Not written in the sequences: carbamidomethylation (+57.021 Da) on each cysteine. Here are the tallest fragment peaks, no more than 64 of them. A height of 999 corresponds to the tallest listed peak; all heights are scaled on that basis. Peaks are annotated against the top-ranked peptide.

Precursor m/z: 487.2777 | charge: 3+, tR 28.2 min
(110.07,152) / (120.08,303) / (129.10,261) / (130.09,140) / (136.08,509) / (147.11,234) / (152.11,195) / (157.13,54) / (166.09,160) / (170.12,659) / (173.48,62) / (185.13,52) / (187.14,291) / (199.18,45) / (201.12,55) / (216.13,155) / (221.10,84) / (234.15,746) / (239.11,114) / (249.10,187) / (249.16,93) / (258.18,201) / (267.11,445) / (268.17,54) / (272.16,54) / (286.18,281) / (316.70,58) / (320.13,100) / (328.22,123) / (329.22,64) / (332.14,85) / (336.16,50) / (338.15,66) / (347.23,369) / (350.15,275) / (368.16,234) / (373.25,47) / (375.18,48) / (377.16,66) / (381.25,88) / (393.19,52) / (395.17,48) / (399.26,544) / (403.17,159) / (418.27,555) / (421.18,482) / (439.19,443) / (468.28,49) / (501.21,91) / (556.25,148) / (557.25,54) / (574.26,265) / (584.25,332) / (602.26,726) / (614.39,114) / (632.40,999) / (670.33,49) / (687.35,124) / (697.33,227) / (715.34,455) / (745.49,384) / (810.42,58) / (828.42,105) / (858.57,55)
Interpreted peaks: [(147.11, "y1"), (234.15, "y2"), (347.23, "y3"), (418.27, "y4"), (632.40, "y5"), (316.70, "y5++"), (745.49, "y6"), (373.25, "y6++"), (858.57, "y7"), (267.11, "b2"), (368.16, "b3"), (439.19, "b4"), (602.26, "b5"), (715.34, "b6"), (828.42, "b7"), (129.10, "y1-H2O"), (130.09, "y1-NH3"), (216.13, "y2-H2O"), (329.22, "y3-H2O"), (201.12, "y4-NH3++"), (614.39, "y5-H2O"), (249.10, "b2-H2O"), (350.15, "b3-H2O"), (421.18, "b4-H2O"), (584.25, "b5-H2O"), (697.33, "b6-H2O"), (810.42, "b7-H2O"), (239.11, "a2"), (574.26, "a5"), (687.35, "a6"), (157.13, "int(AL-CO)"), (185.13, "int(AL)"), (258.18, "int(K(hib)A-CO)"), (272.16, "int(ALS)"), (286.18, "int(K(hib)A)"), (328.22, "int(IK(hib))"), (336.16, "int(TAY)"), (399.26, "int(IK(hib)A)"), (110.07, "immonium H"), (136.08, "immonium Y")]
Match: EHTAYLIK(hib)ALSK, highly likely, 90%
Mods: hydroxyisobutyrylation on K8; Formula: C67H110N16O20; Calculated monoisotopic mass: 1458.8082 Da; Mass error: +2.1 ppm; Backbone bonds with an ion: 10 of 11; Protein: Cytochrome b-c1 complex subunit 1, mitochondrial (Uqcrc1, Q9CZ13); Species: Mus musculus; Observed mass: 1458.811 Da

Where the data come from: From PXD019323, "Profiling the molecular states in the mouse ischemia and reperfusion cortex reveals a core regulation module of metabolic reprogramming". The sample originates from Mus musculus. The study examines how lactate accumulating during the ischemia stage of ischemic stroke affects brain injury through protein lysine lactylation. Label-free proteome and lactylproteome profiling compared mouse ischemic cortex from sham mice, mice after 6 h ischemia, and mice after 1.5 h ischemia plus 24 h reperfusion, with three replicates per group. Digestion was done with trypsin. Acquisition: HCD on Q Exactive Plus.